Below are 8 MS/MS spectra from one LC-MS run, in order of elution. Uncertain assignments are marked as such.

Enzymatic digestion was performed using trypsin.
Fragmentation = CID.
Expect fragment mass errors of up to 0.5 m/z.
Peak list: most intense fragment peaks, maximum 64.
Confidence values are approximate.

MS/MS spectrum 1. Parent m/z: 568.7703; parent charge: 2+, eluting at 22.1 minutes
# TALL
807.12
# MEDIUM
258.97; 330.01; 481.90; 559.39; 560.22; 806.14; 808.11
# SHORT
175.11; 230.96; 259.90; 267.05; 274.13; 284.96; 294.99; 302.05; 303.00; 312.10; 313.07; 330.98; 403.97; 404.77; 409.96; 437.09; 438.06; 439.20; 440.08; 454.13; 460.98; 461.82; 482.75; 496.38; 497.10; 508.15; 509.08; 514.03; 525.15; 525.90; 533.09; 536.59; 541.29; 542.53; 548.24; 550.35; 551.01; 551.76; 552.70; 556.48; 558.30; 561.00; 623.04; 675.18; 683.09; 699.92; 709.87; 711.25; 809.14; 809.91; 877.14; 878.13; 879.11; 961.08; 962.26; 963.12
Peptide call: SGNAPSN(deam)AYVR (strong, 95%)
Modified residues: deamidation on N7 | Neutral mass: 1135.526 Da
Peak identities:
| m/z | ion |
|---|---|
| 175.11 | y1+ |
| 274.13 | y2+ |
| 437.09 | y3+ |
| 508.15 | y4+ |
| 807.12 | y7+ |
| 258.97 | b3+ |
| 330.01 | b4+ |
| 962.26 | b10+ |
| 313.07 | b4-NH3+ |
| 497.10 | b6-NH3+ |
| 230.96 | a3+ |
| 302.05 | a4+ |
| 559.39 | prec-H2O++ |
| 509.08 | y4+ 13C |
| 808.11 | y7+ 13C |

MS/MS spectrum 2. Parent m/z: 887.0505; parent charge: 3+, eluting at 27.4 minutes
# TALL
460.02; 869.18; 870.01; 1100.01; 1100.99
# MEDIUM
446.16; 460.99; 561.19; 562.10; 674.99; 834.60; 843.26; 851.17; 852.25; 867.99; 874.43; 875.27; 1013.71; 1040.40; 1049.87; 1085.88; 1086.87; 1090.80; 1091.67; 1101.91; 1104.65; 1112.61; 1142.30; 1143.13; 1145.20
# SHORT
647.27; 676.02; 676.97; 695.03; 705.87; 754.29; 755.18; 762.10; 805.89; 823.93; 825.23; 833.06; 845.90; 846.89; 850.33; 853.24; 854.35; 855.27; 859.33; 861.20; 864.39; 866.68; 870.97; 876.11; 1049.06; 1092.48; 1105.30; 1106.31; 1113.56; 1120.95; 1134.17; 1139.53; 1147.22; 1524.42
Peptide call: M(ox)VDAEGSSNASGESSVGTSQEATPSEK isolated at M+1 (moderate, 65%); or something else (very weak, 35%)
Neutral mass: 2658.130 Da (M+1 peak)
Peak identities:
| m/z | ion |
|---|---|
| 460.02 | y4+ |
| 561.19 | y5+ |
| 1049.06 | y22++ |
| 1524.42 | b16+ |
| 1100.01 | b23++ |
| 1090.80 | b23-H2O++ |
| 460.99 | y4+ 13C |

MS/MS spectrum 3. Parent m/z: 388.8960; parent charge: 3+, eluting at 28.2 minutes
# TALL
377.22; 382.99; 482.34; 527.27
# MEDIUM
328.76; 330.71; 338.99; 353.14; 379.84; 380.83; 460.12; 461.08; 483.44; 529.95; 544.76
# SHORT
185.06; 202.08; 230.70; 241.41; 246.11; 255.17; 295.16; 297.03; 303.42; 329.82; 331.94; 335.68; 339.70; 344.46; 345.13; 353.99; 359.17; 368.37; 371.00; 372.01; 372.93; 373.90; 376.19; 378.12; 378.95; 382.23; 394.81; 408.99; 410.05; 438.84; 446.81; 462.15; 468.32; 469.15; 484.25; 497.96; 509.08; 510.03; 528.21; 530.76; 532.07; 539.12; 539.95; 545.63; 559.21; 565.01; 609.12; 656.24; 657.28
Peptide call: SNAHVPVTIVK (very strong, 99%)
Modified residues: none | Neutral mass: 1163.666 Da | Cleavage: one end was not made by the enzyme
Peak identities:
| m/z | ion |
|---|---|
| 246.11 | y2+ |
| 359.17 | y3+ |
| 230.70 | y4++ |
| 559.21 | y5+ |
| 656.24 | y6+ |
| 328.76 | y6++ |
| 446.81 | y8++ |
| 482.34 | y9++ |
| 539.12 | y10++ |
| 202.08 | b2+ |
| 410.05 | b4+ |
| 509.08 | b5+ |
| 255.17 | b5++ |
| 353.14 | b7++ |
| 460.12 | y4+ or b9++ |
| 382.99 | prec-H2O+++ |
| 657.28 | y6+ 13C |

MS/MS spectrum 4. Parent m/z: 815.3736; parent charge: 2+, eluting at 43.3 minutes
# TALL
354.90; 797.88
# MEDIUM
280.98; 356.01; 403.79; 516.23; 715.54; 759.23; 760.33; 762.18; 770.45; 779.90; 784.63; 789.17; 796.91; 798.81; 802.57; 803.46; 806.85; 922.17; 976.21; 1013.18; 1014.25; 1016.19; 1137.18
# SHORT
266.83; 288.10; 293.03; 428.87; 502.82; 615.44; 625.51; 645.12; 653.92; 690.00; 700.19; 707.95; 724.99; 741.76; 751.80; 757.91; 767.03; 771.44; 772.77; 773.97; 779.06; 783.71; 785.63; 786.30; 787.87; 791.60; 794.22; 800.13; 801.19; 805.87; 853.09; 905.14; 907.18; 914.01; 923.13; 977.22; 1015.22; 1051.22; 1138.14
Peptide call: EAYESQYNEN(deam)LIR (strong, 85%); or something else (very weak, 15%)
Modified residues: deamidation on N10 | Neutral mass: 1628.733 Da
Peak identities:
| m/z | ion |
|---|---|
| 288.10 | y2+ |
| 516.23 | y4+ |
| 645.12 | y5+ |
| 759.23 | y6+ |
| 922.17 | y7+ |
| 1137.18 | y9+ |
| 707.95 | b6+ |
| 690.00 | b6-H2O+ |
| 853.09 | b7-H2O+ |
| 760.33 | y6+ 13C |
| 923.13 | y7+ 13C |
| 1138.14 | y9+ 13C |

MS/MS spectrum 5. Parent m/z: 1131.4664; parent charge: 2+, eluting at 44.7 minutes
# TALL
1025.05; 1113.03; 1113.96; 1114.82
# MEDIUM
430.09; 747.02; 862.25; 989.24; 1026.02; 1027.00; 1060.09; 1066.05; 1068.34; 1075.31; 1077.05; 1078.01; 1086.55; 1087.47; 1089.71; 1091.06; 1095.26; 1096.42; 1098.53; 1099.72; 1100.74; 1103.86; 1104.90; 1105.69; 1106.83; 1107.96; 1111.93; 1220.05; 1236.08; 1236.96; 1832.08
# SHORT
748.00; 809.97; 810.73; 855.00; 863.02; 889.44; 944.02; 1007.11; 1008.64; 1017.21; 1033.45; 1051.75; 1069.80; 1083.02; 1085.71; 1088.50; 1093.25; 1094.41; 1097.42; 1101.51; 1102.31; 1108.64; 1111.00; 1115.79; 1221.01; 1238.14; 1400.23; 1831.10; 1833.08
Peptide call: LNQDFC(cam)QC(cam)AVYDSDDPSAR isolated at M+1 (very weak, 35%); or something else (moderate, 65%)
Neutral mass: 2260.918 Da (M+1 peak)
Peak identities:
| m/z | ion |
|---|---|
| 430.09 | y4+ |
| 747.02 | y7+ |
| 862.25 | y8+ |
| 1025.05 | y9+ |
| 1017.21 | y17++ |
| 1066.05 | b8+ |
| 1236.08 | b10+ |
| 1007.11 | y9-H2O+ |
| 748.00 | y7+ 13C |
| 1026.02 | y9+ 13C |
| 1236.96 | b10+ 13C |

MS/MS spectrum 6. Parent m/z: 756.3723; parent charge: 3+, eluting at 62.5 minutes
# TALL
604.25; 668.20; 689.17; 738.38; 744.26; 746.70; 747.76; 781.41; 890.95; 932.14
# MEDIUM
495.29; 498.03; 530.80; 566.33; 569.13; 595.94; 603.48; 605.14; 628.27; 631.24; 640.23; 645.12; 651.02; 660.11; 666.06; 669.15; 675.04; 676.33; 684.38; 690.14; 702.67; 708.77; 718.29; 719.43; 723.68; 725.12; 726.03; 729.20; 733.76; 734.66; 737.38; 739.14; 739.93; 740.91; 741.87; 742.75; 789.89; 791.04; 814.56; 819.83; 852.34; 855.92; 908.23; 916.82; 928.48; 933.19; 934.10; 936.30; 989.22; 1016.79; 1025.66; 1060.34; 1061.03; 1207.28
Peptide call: IFRPDNFVFAQN(deam)GAGNNWAK (moderate, 75%); or IFRPDNFVFAQNGAGNN(deam)WAK (very weak, 5%); or IFRPDNFVFAQNGAGN(deam)NWAK (very weak, 5%)
The doubt is over which residue is modified.
Neutral mass: 2266.095 Da
Peak identities (first sequence):
| m/z | ion |
|---|---|
| 689.17 | y6+ |
| 1060.34 | y10+ |
| 530.80 | y10++ |
| 566.33 | y11++ |
| 640.23 | y12++ |
| 819.83 | y15++ |
| 989.22 | b8+ |
| 495.29 | b8++ |
| 604.25 | b10++ |
| 668.20 | b11++ |
| 726.03 | b12++ |
| 789.89 | b14++ |
| 1025.66 | b18++ |
| 1061.03 | b19++ |
| 932.14 | y9+ or b17++ |
| 690.14 | y6+ 13C |

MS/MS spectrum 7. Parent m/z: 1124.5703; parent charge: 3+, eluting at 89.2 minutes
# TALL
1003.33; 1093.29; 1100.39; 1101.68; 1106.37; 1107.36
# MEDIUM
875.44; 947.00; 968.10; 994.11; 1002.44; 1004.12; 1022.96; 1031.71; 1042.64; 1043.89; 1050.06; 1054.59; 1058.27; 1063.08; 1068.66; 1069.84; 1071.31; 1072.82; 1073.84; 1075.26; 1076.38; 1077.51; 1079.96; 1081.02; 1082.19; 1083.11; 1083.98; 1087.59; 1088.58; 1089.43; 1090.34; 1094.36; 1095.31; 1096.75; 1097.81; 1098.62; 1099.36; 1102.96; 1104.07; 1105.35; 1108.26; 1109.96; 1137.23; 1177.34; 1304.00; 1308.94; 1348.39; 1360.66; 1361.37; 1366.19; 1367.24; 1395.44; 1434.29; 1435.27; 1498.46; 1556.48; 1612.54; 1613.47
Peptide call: STNVEVIQHGAC(cam)LGLGLAALGTADEEIFEDIK isolated at M+1 (moderate, 65%); or something else (very weak, 35%)
Neutral mass: 3370.689 Da (M+1 peak)
Peak identities:
| m/z | ion |
|---|---|
| 1003.33 | b20++ |
| 1031.71 | b21++ |
| 1360.66 | b27++ |
| 1434.29 | b28++ |
| 1556.48 | b30++ |
| 875.44 | b17++ or y7-H2O+ |

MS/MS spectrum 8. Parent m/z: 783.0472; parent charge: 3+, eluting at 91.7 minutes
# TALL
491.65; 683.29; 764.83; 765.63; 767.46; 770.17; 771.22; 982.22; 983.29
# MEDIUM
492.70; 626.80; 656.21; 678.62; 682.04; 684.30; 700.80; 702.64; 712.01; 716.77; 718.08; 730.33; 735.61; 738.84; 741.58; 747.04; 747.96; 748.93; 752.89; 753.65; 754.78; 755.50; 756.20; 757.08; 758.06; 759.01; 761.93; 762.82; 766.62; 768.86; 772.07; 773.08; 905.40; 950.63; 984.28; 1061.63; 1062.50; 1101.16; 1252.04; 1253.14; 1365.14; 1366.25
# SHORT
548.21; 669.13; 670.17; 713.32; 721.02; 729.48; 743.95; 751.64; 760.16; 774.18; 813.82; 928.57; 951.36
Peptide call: VFIMDN(deam)C(cam)EEIIPEYLSFVK (very weak, 15%); or VFIMDN(deam)C(cam)EELIPEYLSFVK (very weak, 10%); or something else (moderate, 75%)
The I/L forms fit the peaks equally well.
Neutral mass: 2346.120 Da
Peak identities (first sequence):
| m/z | ion |
|---|---|
| 756.20 | y6+ |
| 982.22 | y8+ |
| 491.65 | y8++ |
| 548.21 | y9++ |
| 669.13 | y11++ |
| 813.82 | y13++ |
| 721.02 | b6+ |
| 626.80 | b10++ |
| 683.29 | b11++ |
| 1101.16 | b18++ |
| 983.29 | y8+ 13C |